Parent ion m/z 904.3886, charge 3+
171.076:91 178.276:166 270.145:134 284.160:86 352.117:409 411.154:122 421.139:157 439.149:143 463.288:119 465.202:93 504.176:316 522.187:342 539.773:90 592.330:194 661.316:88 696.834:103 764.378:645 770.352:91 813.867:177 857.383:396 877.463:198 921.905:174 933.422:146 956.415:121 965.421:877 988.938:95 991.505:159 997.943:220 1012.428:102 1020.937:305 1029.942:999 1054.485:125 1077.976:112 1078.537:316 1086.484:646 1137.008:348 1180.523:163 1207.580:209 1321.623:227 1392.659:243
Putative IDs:
- SC[+47.9847]LSTIESESSM[+15.9949]ANESNIGDESTKK | 0.85
Mass error: +0.2 ppm
Intensity explained: 89%
Protein match: Minichromosome maintenance protein 5 (MCM5, P29496)
Protein positions: 210-234
Ion assignments: 352.117 is b3, 411.154 is a4, 421.139 is b4-H2O, 439.149 is b4, 463.288 is y4, 522.187 is b5-H2O, 539.773 is y10++, 592.330 is y5, 661.316 is y12++, 696.834 is y13++, 764.378 is y7, 770.352 is y14++, 813.867 is y15++, 857.383 is y16++, 877.463 is y8, 921.905 is y17++, 933.422 is y18-CH4SO++, 956.415 is y18-H2O++, 965.421 is y18++, 991.505 is y9, 997.943 is y19-CH4SO++, 1020.937 is y19-H2O++, 1029.942 is y19++, 1054.485 is y20-CH4SO++, 1077.976 is y20-NH3++, 1078.537 is y10, 1086.484 is y20++, 1137.008 is y21++, 1180.523 is y22++, 1207.580 is y11, 1321.623 is y12, 1392.659 is y13

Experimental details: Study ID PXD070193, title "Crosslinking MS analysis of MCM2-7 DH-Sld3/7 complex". The sample was obtained from Saccharomyces cerevisiae. Crosslinking mass spectrometry was used to check the 3D organisation of the phosphorylated MCM2-7 double hexamer bound to Sld3-Sld7, especially the flexible Sld3/7 regions, in support of cryo-EM models. A single BS3-crosslinked preparation was digested and fractionated by size exclusion chromatography, and each fraction was analysed by LC-MS/MS, with some fractions injected twice. Sample details: run type: fraction series; material: purified MCM2-7 double hexamer-Sld3/Sld7 protein complex; treatment: BS3 crosslinking; dose: 5 mM BS3; extract: tryptic peptides, size exclusion enriched crosslinked peptides; fraction: SEC fraction 8. Protein cleavage by trypsin. Measured on Orbitrap Fusion Lumos.